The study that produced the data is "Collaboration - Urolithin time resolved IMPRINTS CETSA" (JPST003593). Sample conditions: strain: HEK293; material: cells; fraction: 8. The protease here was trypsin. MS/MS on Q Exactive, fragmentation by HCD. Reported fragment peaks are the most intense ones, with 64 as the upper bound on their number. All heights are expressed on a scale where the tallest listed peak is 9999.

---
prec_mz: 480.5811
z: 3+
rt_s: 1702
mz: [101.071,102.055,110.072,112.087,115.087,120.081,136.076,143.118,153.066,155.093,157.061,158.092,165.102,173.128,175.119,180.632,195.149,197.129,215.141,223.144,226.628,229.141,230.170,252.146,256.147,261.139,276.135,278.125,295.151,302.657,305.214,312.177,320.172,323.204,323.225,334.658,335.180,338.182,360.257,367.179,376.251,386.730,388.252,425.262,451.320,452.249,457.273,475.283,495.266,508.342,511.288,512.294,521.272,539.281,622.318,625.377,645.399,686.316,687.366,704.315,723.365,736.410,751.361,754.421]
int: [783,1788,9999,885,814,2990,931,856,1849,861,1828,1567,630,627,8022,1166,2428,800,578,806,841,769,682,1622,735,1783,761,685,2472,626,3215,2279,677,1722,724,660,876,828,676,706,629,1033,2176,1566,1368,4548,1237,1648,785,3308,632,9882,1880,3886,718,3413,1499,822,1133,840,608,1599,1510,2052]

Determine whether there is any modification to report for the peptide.
Yes, it carries a TMTpro tag on the N-terminus, oxidation on M1 and oxidation on M3.

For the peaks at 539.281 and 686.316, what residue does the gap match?
It works out to 147.035, which fits methionine (M) with oxidation (residue mass 147.035).

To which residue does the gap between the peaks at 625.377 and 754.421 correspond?
Here the gap is 129.044, a match for glutamate (E) with its residue mass of 129.043.

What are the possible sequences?
(+304.21)-M(+15.99)SM(+15.99)EISIHR
Match probability: 99%

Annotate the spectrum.
immonium E 102.055 | immonium H 110.072 | immonium R-NH3 112.087 | y(1)-NH3 158.092 | y(1) 175.119 | y(6)+++ 252.146 | y(2)-NH3 295.151 | intact tag 305.214 | y(2) 312.177 | internal-SIH-H2O 320.172 | internal-SIH 338.182 | y(3) 425.262 | b(1) 452.249 | b(2)-CH4SO 475.283 | y(4)-NH3 495.266 | a(2) 511.288 | y(4) 512.294 | b(2)-H2O 521.272 | b(2) 539.281 | b(3)-CH4SO 622.318 | y(5) 625.377 | b(3) 686.316 | y(6)-H2O 736.410 | b(4)-CH4SO 751.361 | y(6) 754.421